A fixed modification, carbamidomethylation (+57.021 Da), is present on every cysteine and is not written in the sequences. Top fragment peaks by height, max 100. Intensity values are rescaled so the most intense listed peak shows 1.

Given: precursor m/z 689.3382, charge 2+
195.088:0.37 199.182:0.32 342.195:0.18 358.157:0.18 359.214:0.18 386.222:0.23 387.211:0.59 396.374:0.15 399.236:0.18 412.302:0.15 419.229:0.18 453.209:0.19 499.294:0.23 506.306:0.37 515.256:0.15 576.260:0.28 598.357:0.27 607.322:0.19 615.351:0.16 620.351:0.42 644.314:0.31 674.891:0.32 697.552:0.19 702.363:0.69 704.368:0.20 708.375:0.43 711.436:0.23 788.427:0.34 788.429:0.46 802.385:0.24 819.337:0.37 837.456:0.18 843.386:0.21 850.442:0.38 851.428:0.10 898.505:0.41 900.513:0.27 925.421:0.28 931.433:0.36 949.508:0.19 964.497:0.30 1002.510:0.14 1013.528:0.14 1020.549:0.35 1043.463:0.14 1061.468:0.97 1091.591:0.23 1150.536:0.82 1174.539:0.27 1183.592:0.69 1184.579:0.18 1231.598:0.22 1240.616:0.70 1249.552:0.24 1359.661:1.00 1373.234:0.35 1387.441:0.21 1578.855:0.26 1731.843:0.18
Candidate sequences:
  HGYAFNELELGK - 99%
Modifications: none
Molecular formula: C63H92N16O19
Calculated mass: 1376.6725 Da
Share of listed intensity explained: 27%
Backbone bonds with an ion: 9 of 11
Protein: Macrodomain Ori protein (yifE, A0A332K528)
Residues: 38-49
Organism: Klebsiella pneumoniae
Residues whose order the peaks leave open: N6-E7, L8-E9
Explained peaks:
| m/z | ion |
|---|---|
| 195.088 | b2 |
| 358.157 | b3 |
| 576.260 | b5 |
| 819.337 | b7 |
| 949.508 | y8 |
| 1002.510 | y9-H2O |
| 1020.549 | y9 |
| 1043.463 | b9-H2O |
| 1061.468 | b9 |
| 1174.539 | b10 |
| 1183.592 | y10 |
| 1184.579 | y10 isotope |
| 1231.598 | b11 |
| 1240.616 | y11 |

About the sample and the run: The sample derives from Klebsiella pneumoniae subsp. pneumoniae KP5-1. Shotgun proteomics of clinical Klebsiella pneumoniae isolates, comparing isolates that produce extended-spectrum beta-lactamase (ESBL) with non-producers. The proteins had been digested by trypsin. The instrument used was TripleTOF 5600.